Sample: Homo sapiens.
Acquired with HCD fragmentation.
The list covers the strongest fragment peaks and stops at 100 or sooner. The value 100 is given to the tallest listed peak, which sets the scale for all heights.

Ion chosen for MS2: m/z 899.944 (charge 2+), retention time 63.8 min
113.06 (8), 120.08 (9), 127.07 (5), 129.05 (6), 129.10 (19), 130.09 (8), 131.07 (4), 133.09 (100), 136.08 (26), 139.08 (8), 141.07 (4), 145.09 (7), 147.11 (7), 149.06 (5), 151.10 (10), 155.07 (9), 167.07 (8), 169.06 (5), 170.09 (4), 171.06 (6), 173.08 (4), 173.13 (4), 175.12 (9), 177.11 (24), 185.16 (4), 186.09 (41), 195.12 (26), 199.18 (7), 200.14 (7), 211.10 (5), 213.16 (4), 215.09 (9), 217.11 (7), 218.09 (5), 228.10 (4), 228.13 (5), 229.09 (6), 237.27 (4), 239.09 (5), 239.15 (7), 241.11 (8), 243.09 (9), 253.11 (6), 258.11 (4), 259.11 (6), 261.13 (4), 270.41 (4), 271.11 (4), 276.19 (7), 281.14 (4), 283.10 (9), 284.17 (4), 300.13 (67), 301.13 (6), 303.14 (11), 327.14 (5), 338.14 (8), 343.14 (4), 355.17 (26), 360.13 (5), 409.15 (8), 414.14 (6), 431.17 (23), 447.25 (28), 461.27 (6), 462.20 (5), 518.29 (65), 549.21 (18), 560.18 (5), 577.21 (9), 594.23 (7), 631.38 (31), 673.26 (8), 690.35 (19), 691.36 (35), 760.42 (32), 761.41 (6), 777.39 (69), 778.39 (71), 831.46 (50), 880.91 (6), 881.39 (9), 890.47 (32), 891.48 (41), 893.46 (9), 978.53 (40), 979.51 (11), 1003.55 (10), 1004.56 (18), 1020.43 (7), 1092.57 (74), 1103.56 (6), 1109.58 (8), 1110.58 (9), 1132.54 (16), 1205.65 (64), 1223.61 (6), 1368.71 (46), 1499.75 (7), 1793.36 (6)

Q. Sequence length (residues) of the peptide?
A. Residue count: 16.

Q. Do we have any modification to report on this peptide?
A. No reportable modification.

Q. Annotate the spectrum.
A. y1 = 147.11; y4 = 461.27; y5 = 518.29; y6 = 631.38; y7 = 760.42; y8 = 831.46; y9 = 978.53; y10 = 1092.57; y11 = 1205.65; y12 = 1368.71; y13 = 1499.75; b2 = 186.09; b3 = 300.13; b4 = 431.17; b5 = 594.23; y1-H2O = 129.10; y1-NH3 = 130.09; b2-NH3 = 169.06; b3-NH3 = 283.10; b4-NH3 = 414.14; b5-NH3 = 577.21; int LN-CO = 200.14; int LN = 228.13; int NN = 229.09; int NNM = 360.13; int NMY = 409.15; int NFAE = 462.20; imm F = 120.08; imm Y = 136.08

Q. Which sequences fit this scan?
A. ANNMYLNFAEIGSNIK - 99%